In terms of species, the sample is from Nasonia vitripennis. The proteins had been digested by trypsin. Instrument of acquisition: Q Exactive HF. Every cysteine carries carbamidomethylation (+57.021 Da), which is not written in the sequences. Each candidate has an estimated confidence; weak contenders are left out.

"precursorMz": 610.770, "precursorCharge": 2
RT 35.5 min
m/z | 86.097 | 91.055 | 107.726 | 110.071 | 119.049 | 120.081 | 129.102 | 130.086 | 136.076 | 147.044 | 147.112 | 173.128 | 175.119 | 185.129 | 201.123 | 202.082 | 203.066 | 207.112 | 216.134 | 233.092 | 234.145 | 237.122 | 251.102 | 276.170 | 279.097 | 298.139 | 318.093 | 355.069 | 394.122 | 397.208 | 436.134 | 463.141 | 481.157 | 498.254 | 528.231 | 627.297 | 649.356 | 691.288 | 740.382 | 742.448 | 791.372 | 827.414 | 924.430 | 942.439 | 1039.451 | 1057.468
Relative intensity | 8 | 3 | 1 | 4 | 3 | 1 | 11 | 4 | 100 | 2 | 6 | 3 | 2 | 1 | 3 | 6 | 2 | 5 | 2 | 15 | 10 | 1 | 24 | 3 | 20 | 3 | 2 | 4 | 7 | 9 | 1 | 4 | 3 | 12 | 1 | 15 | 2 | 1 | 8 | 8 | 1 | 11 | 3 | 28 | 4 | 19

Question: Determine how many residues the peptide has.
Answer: 10 residues long.

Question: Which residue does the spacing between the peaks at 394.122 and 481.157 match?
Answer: Between the peaks lies a gap of 87.035, matching serine (S), for which the residue mass is 87.032.

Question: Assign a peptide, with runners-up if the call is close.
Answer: YDDSIETYSK, 99%

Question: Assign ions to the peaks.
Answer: 147.112 is y1; 234.145 is y2; 397.208 is y3; 498.254 is y4; 627.297 is y5; 740.382 is y6; 827.414 is y7; 942.439 is y8; 1057.468 is y9; 279.097 is b2; 394.122 is b3; 481.157 is b4; 129.102 is y1-H2O; 130.086 is y1-NH3; 216.134 is y2-H2O; 924.430 is y8-H2O; 1039.451 is y9-H2O; 463.141 is b4-H2O; 251.102 is a2; 173.128 is SI-CO internal; 201.123 is SI internal; 203.066 is DS internal; 318.093 is DDS internal; 86.097 is imm(L/I); 136.076 is imm(Y)

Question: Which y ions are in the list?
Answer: y1, y2, y3, y4, y5, y6, y7, y8 and y9.